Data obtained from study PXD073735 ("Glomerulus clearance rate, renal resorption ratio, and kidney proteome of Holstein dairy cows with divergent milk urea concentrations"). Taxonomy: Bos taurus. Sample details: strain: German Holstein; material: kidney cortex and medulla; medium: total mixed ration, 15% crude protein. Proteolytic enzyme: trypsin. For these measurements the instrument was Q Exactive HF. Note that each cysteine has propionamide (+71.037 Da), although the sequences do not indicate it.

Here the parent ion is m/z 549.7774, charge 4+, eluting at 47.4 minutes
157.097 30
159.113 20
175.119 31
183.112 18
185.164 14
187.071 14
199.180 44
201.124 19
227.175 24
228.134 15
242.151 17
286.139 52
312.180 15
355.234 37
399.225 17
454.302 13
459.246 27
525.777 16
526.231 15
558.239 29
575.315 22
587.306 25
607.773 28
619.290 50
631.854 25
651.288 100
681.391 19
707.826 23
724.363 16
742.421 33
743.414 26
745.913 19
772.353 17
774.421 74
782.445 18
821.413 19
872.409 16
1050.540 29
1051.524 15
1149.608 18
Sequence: ILQVAQELSVEDM[+15.9949]HQFHR (confidence 99%)
PTMs: oxidation on M13
Molecular formula: C95H150N28O30S
Calculated mass: 2195.0793 Da
Explained intensity: 53%
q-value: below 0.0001
Observed mass: 2195.080 Da
Interpreted peaks: 175.12 y1+ | 183.11 internal-LS-H2O | 199.18 a2+ | 201.12 internal-LS | 227.18 b2+ | 228.13 internal-QV | 242.15 internal-LQ | 312.18 y2+ | 355.23 b3+ | 454.30 b4+ | 459.25 y3+ | 558.24 y8++ | 587.31 y4+ | 607.77 y9++ | 619.29 y10-CH4SO++ | 651.29 y10++ | 707.83 y11++ | 724.36 y5+ | 772.35 y12++ | 782.45 b7+